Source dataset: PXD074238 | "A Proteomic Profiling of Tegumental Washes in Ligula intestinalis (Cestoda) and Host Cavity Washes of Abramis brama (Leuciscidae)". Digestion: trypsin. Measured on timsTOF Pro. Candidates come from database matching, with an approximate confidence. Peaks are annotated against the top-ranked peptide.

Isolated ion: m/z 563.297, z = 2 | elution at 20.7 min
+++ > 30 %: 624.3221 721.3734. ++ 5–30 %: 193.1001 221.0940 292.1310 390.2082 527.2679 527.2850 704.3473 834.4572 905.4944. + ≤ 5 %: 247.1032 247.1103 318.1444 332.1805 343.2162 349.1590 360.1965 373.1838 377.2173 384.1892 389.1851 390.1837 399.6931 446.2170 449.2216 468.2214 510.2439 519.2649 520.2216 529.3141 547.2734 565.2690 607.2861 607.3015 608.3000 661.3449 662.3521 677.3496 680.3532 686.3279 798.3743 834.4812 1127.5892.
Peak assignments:
| m/z | ion |
|---|---|
| 721.3734 | y(6) |
| 624.3221 | y(5) |
| 292.1310 | b(3) |
| 704.3473 | y(6)-NH3 |
| 527.2679 | y(4) |
| 221.0940 | b(2) |
| 905.4944 | y(8) |
| 390.2082 | y(3) |
| 834.4572 | y(7) |
| 510.2439 | y(4)-NH3 |
| 446.2170 | internal PPHN |
| 349.1590 | internal PHN |
| 373.1838 | y(3)-NH3 |
Leading candidate: GYALPPHNSR(me)
ID confidence: good
Modifications: methylation on R10
Elemental formula: C50H76N16O14
Monoisotopic mass: 1124.5727 Da
Cleavages seen: 6 of 9
Precursor neutral mass: 1124.579 Da
Order not fixed by the main ion series: G1-Y2, N8-R10